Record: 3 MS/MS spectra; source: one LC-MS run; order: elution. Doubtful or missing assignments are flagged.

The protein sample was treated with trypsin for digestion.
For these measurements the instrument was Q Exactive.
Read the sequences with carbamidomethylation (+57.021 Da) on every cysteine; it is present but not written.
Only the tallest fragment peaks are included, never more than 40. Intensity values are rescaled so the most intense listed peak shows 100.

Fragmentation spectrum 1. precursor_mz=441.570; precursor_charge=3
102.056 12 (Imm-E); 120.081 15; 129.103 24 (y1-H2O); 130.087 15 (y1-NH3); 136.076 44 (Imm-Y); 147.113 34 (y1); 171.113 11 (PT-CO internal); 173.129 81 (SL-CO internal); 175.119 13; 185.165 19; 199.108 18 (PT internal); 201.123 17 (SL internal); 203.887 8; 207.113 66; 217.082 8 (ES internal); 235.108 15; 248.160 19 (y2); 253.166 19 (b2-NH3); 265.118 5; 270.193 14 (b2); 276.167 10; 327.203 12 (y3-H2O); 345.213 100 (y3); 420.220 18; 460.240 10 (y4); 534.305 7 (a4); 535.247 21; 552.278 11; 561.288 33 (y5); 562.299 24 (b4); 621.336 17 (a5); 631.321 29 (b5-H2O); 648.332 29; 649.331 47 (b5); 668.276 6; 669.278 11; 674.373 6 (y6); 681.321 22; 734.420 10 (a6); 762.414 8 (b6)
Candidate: IRYESLTDPTK
Certainty: secure, 99%
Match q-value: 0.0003

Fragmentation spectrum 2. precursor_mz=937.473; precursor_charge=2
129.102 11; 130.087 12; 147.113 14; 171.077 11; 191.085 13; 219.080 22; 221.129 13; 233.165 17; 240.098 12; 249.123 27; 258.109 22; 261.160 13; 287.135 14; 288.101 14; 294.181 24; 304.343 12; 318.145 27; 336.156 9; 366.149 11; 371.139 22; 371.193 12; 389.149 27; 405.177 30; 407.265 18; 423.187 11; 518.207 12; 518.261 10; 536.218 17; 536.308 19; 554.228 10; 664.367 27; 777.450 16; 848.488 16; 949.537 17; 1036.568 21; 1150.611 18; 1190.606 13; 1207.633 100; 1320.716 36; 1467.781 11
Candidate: none found

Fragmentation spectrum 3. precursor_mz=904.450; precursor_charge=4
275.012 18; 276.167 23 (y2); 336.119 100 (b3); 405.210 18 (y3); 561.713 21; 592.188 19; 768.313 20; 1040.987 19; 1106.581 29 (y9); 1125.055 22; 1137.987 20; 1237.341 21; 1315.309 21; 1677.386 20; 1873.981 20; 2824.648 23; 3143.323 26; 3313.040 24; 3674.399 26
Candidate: GYDALLNIVLDNTTEYLRDPDDPFKLTDETR isolated at M+2
Certainty: uncertain, 60%
Not ruled out: none of these [uncertain, 40%]